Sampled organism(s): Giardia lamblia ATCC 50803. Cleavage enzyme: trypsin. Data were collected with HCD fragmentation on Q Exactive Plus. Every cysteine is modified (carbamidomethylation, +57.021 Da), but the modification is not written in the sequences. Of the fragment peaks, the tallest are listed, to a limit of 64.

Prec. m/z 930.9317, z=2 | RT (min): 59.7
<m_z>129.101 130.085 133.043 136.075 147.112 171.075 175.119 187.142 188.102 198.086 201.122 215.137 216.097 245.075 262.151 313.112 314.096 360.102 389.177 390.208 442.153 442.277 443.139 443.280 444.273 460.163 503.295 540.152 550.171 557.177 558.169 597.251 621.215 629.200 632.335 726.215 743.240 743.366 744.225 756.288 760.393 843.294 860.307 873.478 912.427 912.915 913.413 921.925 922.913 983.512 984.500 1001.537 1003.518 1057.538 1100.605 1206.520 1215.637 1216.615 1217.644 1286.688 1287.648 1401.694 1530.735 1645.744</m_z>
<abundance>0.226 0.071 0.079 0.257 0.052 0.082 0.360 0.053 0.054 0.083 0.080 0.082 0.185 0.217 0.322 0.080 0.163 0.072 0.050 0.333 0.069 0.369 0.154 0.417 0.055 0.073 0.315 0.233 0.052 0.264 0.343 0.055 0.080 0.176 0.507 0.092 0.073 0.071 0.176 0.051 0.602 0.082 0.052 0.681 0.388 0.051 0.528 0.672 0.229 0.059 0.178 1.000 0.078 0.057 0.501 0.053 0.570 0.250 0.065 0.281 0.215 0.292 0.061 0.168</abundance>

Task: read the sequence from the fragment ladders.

The precursor appears at m/z 930.9317 with charge 2+; its neutral mass is 1859.849 Da.

The y ladder begins at 19.018 (water plus a proton) and is read from the C-terminus:
y1 175.119: +156.101 = R
y2 262.151: +87.032 = S
y3 390.208: +128.057 = Q
y4 503.295: +113.087 = L/I
y5 632.335: +129.040 = E
y6 760.393: +128.058 = Q
y7 873.478: +113.085 = L/I
y8 1001.537: +128.059 = Q
y9 1100.605: +99.068 = V
y10 1215.637: +115.032 = D
y12 1401.694: +186.057 = maybe A + D, or E + G; order not shown
y13 1530.735: +129.041 = E
Step from the final y ion to the whole peptide (MH+): 330.12 = a stretch of undetermined residues

b ladder as read from the N-terminus, with a proton (1.007) as the base:
b2 216.097: +215.090 = maybe N + T, or Q + S; order not shown
b4 460.163: +244.066 = maybe D + E; order not shown

Given the precursor mass, the b ion at 216.097 and the y ion at 1530.735 break bonds that are 115.03 apart: D

From these steps alone: {215.090}DE{186.057}DVQLQELQSR. Leu and Ile weigh the same, so both are written L.

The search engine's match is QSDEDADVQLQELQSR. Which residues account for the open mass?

215.090: QS, 215.091 by calculation
186.057: DA, 186.064 by calculation
Total: 1859.850 Da calculated, 1859.849 Da from the precursor.

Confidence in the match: 0.99
Identified fragments: y1 = 175.119; a2 = 188.102; b2-H2O = 198.086; b2 = 216.097; internal DE = 245.075; y2 = 262.151; b3-H2O = 313.112; b3-NH3 = 314.096; internal DED = 360.102; y3 = 390.208; b4-H2O = 442.153; b4-NH3 = 443.139; b4 = 460.163; y4 = 503.295; b5-H2O = 557.177; b5-NH3 = 558.169; b6-NH3 = 629.200; y5 = 632.335; b7-H2O = 743.240; y6-NH3 = 743.366; b7-NH3 = 744.225; y6 = 760.393; b8-NH3 = 843.294; y7 = 873.478; precursor-H2O(2+) = 921.925; y8-NH3 = 984.500; y8 = 1001.537; y9 = 1100.605; y10 = 1215.637; y12 = 1401.694; y13 = 1530.735